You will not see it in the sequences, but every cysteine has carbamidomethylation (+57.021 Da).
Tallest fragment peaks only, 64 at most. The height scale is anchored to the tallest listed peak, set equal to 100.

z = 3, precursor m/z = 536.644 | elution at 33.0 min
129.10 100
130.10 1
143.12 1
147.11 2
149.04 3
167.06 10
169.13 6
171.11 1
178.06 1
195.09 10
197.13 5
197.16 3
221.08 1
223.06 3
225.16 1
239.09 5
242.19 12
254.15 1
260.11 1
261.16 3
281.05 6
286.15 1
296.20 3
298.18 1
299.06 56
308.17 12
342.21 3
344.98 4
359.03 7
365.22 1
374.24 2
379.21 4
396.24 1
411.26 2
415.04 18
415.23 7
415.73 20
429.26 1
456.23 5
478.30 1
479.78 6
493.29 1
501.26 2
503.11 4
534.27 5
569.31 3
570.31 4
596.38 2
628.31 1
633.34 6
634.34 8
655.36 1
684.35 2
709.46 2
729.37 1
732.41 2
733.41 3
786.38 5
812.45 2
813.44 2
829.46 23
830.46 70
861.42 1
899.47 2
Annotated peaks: y5 at 628.31 | y6 +T at 729.37 | y7 +G at 786.38 | y8 +I at 899.47 | y12²⁺ at 655.36 | b2 +AV at 171.11 | b6 at 596.38 | b7 +L at 709.46 | y2-NH3 at 286.15 | a2 at 143.12
Proposed sequence: AVKPTVLIGTSTHQR
Conf.: strong
Runners-up: n/a
Modifications: none | Calculated monoisotopic mass: 1606.9155 Da | Backbone bonds with an ion: 7 of 14 | Protein: Malic enzyme (A0A0F7SWB5) | Species: Phaffia rhodozyma | Neutral mass: 1606.910 Da | Residues the ladder does not order: A1-V2, P4-V6, S11-R15

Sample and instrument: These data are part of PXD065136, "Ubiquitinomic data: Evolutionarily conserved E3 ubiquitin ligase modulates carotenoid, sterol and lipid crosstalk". Organism of origin: Phaffia rhodozyma. Conditions of this sample: strain: CBS 6938; material: cells; time: 12 h culture; extract: K-ε-GG ubiquitin remnant peptide enrichment. The protein sample was treated with trypsin for digestion. The measurements used Q Exactive HF-X as the mass spectrometer and HCD for fragmentation.